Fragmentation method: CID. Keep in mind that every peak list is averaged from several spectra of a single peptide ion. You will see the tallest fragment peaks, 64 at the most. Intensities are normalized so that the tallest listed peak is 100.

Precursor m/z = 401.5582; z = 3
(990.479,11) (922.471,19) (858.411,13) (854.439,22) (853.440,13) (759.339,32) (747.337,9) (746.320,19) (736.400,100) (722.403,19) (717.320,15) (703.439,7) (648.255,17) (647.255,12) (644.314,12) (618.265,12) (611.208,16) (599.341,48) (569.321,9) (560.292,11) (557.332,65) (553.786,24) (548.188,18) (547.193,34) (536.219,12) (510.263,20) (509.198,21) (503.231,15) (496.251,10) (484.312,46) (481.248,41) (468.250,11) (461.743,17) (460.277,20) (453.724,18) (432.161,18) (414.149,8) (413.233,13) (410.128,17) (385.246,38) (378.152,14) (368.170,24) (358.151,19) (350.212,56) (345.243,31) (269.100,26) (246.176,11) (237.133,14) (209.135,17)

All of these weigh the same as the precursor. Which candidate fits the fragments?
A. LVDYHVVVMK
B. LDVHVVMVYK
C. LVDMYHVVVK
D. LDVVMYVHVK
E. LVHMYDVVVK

The peptide is LVHMYDVVVK (E). Matching b and y ions: 1 for A, 0 for B, 5 for C, 1 for D and 10 for E.

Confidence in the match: 0.99
Annotated peaks:
y2	246.176
y3	345.243
b3	350.212
internal VHM	368.170
internal MYD	410.128
internal DVVV	413.233
internal HMY	432.161
b4	481.248
internal MYDV	509.198
internal HMYD	547.193
internal HMYD 13C	548.188
b5	644.314
y6	722.403
b6	759.339
y7	853.440
b7	858.411
y8	990.479